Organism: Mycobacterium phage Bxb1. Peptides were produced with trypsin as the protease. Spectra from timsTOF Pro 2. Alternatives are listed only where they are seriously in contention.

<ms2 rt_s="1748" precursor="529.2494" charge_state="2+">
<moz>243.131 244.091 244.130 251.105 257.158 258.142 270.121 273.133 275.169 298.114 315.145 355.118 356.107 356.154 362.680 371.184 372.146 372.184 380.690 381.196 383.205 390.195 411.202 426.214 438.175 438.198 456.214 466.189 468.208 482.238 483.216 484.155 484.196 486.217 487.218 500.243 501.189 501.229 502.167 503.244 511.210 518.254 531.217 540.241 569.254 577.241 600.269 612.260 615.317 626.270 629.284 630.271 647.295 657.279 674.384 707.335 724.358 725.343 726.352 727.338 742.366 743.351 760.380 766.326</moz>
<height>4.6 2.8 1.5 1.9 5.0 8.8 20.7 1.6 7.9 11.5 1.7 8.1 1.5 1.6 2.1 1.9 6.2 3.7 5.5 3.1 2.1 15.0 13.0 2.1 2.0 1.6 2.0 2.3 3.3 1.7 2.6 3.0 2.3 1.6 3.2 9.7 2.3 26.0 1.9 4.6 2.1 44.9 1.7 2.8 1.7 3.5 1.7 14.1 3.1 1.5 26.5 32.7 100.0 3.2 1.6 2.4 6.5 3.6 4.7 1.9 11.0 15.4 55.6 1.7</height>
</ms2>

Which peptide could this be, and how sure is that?
[Gln->pyro-Glu]-QWLEQDQK
Probability: 0.99

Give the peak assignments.
243.131 → LE internal
244.091 → QD internal
257.158 → y2-H2O
258.142 → y2-NH3
270.121 → a2
275.169 → y2
298.114 → b2
315.145 → y5-H2O++
372.146 → QDQ internal
372.184 → y3-H2O
380.690 → y6++
383.205 → a3
390.195 → y3
411.202 → b3
486.217 → LEQD internal
500.243 → y4-H2O
501.189 → EQDQ internal
501.229 → y4-NH3
518.254 → y4
540.241 → b4
629.284 → y5-H2O
630.271 → y5-NH3
647.295 → y5
742.366 → y6-H2O
743.351 → y6-NH3
760.380 → y6

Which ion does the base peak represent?
The m/z 647.295 peak is y5, meaning the last 5 residues (EQDQK), charge 1+.